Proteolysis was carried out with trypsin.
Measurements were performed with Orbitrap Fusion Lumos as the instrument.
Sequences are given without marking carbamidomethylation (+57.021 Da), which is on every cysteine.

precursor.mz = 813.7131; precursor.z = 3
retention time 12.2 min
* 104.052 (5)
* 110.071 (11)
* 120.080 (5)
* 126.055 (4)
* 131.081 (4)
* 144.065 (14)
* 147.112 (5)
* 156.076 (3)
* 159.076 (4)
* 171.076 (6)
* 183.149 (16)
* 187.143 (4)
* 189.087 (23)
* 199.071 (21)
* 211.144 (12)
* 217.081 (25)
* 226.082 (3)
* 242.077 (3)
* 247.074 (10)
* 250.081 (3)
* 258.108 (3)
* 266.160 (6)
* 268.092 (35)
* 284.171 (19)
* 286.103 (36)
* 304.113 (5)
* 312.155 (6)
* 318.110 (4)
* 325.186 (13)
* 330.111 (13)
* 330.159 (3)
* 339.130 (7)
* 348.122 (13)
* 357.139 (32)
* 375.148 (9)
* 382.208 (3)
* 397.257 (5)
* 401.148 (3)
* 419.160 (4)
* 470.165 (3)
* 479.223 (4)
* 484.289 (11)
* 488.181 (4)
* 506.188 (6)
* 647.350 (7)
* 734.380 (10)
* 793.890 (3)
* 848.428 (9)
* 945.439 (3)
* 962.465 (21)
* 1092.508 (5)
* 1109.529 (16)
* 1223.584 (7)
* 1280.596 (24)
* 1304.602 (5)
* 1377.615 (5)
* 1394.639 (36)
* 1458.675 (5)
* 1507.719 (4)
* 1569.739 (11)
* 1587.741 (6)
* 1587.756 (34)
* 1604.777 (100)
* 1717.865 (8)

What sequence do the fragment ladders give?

The precursor ion (m/z 813.7131, charge 3+) has a neutral mass of 2438.117 Da.

The y series is read from the C-terminus and starts from water plus a proton (19.018):
y1 147.112: +128.094 = K
y2 284.171: +137.059 = H
y3 397.257: +113.086 = L/I
y4 484.289: +87.032 = S
y5 647.350: +163.061 = Y
y6 734.380: +87.030 = S
y7 848.428: +114.048 = N
y8 962.465: +114.037 = N
y9 1109.529: +147.064 = F
y10 1223.584: +114.055 = N
y11 1280.596: +57.012 = G
y12 1394.639: +114.043 = N
y13 1507.719: +113.080 = L/I
y14 1604.777: +97.058 = P
y15 1717.865: +113.088 = L/I
Remaining mass between the last y ion and MH+: 721.26 = residues not identified by this step

b series, reading in from the N-terminus, initial value a proton (1.007):
b2 217.081: +216.074 = possibly D + T, or E + S (order not shown)
b3 304.113: +87.032 = S
b4 375.148: +71.035 = A
b5 506.188: +131.040 = M

From b 506.188, y 1717.865 and the neutral mass: 216.08 = possibly D + T, or E + S (order not shown)

Sequence with mass gaps: <216.074>SAM<216.08>LPLNGNFNNSYSLHK. Leu and Ile weigh the same, so both are written L.

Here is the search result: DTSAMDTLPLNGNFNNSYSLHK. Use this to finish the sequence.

216.074: DT, 216.075 by calculation
216.08: DT, 216.075 by calculation
Calculated mass 2438.117 Da; observed 2438.117 Da.

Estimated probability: 0.99
Ions assigned: {"y(14)": 1604.777, "b(3)-H2O": 286.103, "y(12)": 1394.639, "y(14)-NH3": 1587.756, "b(4)-H2O": 357.139, "b(2)": 217.081, "y(11)": 1280.596, "a(2)": 189.087, "y(8)": 962.465, "b(2)-H2O": 199.071, "y(2)": 284.171, "y(9)": 1109.529, "int. LP-CO": 183.149, "int. PLN": 325.186, "int. MDT-H2O": 330.111, "int. MDT": 348.122, "int. LP": 211.144, "immonium H": 110.071, "y(4)": 484.289, "y(6)": 734.380, "int. MD": 247.074, "y(7)": 848.428, "b(4)": 375.148, "y(15)": 1717.865, "y(10)": 1223.584, "y(5)": 647.350, "y(2)-H2O": 266.160, "b(5)": 506.188, "immonium F": 120.080, "y(3)": 397.257, "y(12)-NH3": 1377.615, "immonium M": 104.052, "y(9)-NH3": 1092.508, "y(1)": 147.112, "b(3)": 304.113, "int. SA": 159.076, "b(5)-H2O": 488.181, "y(13)": 1507.719, "int. SA-CO": 131.081, "int. AMD": 318.110, "int. AMDT": 419.160, "y(14)-H2O^2": 793.890, "int. PLNG": 382.208, "y(8)-NH3": 945.439}